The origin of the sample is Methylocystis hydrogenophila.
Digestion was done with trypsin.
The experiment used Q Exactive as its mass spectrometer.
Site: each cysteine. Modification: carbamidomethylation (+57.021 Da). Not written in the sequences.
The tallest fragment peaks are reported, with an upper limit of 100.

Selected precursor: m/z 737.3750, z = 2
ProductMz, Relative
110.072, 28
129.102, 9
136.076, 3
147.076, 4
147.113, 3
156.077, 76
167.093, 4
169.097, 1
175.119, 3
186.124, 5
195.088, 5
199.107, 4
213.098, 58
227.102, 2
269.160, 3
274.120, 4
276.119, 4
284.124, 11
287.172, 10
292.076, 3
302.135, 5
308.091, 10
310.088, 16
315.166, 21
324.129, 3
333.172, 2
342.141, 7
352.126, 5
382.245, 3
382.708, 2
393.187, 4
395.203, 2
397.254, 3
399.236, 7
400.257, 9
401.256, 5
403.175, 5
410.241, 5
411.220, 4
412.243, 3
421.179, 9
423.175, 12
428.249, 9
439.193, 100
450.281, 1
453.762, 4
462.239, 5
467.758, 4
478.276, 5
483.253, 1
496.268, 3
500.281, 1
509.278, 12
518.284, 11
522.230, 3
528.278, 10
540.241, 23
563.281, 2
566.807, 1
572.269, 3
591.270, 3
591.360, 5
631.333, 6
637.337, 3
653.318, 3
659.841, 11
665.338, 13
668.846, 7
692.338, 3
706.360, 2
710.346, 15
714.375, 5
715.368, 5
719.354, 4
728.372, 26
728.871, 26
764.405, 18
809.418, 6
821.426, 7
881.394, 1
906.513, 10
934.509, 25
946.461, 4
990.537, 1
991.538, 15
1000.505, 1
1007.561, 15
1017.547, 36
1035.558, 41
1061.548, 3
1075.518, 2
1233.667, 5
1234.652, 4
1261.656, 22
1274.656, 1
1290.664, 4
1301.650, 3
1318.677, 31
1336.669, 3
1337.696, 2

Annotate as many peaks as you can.
immonium H = 110.072, y1 = 156.077, y2-18 = 195.088, TP internal = 199.107, y2 = 213.098, PE internal = 227.102, PEG internal = 284.124, y3-18 = 324.129, y3 = 342.141, b6^2 = 382.708, b3 = 399.236, b7^2 = 411.220, y4-18 = 421.179, y4 = 439.193, b8^2 = 467.758, a4 = 500.281, b9-18^2 = 509.278, b9^2 = 518.284, y5-18 = 522.230, b4 = 528.278, y5 = 540.241, b10^2 = 566.807, b11^2 = 631.333, a5 = 637.337, b12^2 = 659.841, b5 = 665.338, y7-18 = 692.338, y7 = 710.346, precursor-18^2 = 728.372, precursor-18^2+i = 728.871, b6 = 764.405, y8 = 809.418, b7 = 821.426, a8 = 906.513, b8 = 934.509, a9 = 1007.561, b9-18 = 1017.547, b9 = 1035.558, y10 = 1075.518, a11 = 1233.667, b11 = 1261.656, b12-17 = 1301.650, b12 = 1318.677

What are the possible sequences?
* RLEEHVGLTPEGH (confidence 0.99)

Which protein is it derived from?
DUF4164 family protein (F7D13_08660, A0ABX6EI95, Methylocystis rosea), residues 103 to 115.

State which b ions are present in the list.
b3, b4, b5, b6, b7, b8, b9, b10, b11 and b12.

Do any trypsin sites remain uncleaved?
1 skipped, after R1.